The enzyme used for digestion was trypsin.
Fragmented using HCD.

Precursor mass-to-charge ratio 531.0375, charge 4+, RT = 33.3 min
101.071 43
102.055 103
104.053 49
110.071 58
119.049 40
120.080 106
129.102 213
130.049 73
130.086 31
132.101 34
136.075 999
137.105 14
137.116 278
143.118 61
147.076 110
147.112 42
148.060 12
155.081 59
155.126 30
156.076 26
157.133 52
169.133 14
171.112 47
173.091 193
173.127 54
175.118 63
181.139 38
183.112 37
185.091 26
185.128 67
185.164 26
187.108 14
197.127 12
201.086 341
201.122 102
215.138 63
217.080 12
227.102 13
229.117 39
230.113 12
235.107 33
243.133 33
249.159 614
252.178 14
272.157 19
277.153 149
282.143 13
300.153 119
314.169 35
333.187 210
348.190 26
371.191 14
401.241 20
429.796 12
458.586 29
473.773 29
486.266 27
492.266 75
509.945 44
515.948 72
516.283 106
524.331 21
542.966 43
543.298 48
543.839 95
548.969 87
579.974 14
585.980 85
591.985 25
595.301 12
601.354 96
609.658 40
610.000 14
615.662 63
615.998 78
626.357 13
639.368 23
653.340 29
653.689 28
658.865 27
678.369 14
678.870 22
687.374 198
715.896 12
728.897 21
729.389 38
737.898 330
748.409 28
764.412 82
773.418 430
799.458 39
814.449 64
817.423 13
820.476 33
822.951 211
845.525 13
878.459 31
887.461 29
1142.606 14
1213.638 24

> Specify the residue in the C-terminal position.
Arginine, R.

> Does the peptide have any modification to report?
Negative.

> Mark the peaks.
175.118 y1 +R
333.187 y3 +SA
543.839 y9++
601.354 y10++ +D
401.241 y10+++
658.865 y11++ +D
687.374 y12++ +G
458.586 y12+++
737.898 y13++ +T
492.266 y13+++
773.418 y14++ +A
515.948 y14+++
822.951 y15++ +V
548.969 y15+++
591.985 y16+++ +E
615.662 y17+++ +A
277.153 b2 +YL
348.190 b3 +A
678.369 y12-H2O++
728.897 y13-H2O++
729.389 y13-NH3++
764.412 y14-H2O++
878.459 y16-H2O++
249.159 a2
143.118 int. VA-CO
155.081 int. AT-H2O
157.133 int. LA-CO
171.112 int. VA
173.091 int. AT
185.128 int. LA
201.086 int. AE
201.122 int. EV-CO
229.117 int. EV
230.113 int. ATG
272.157 int. VAT
282.143 int. AEV-H2O
300.153 int. AEV
314.169 int. LAE
371.191 int. AEVA
102.055 imm E
136.075 imm Y
516.283 y14+++ 13C
615.998 y17+++ 13C
678.870 y12-H2O++ 13C

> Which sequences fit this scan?
YLAEVATGDDKKRIIDSAR (almost certain)

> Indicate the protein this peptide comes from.
14-3-3 protein sigma (SFN, P31947), residues 130 to 148.

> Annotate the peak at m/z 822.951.
The signal at m/z 822.951 is annotated y15++: the last 15 residues (VATGDDKKRIIDSAR), charge 2+.